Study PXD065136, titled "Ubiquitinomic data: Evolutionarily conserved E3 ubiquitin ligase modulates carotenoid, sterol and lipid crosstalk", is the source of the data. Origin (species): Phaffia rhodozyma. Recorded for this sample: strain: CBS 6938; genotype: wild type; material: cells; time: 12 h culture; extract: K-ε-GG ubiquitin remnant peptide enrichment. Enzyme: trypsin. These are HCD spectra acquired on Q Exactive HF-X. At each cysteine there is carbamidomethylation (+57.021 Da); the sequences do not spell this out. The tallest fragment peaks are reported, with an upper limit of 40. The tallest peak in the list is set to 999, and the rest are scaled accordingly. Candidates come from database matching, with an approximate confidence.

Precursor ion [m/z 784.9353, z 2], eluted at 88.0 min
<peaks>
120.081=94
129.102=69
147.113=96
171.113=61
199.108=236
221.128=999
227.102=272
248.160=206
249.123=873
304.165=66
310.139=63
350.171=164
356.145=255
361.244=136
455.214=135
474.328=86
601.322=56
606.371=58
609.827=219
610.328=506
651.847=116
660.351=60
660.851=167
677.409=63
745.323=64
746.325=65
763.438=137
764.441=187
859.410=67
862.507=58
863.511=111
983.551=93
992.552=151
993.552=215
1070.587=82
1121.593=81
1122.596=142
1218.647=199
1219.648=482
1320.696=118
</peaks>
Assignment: TGGVALSPGDLLDVVR, weak, 60% / GLGEKTIIFSQFTK, very weak, 15% / something else, very weak, 25%
More than one peptide fits the precursor and some of the fragments.
Measured neutral mass: 1567.856 Da
Matched peaks for the leading candidate: 983.551 (y9) | 1070.587 (y10)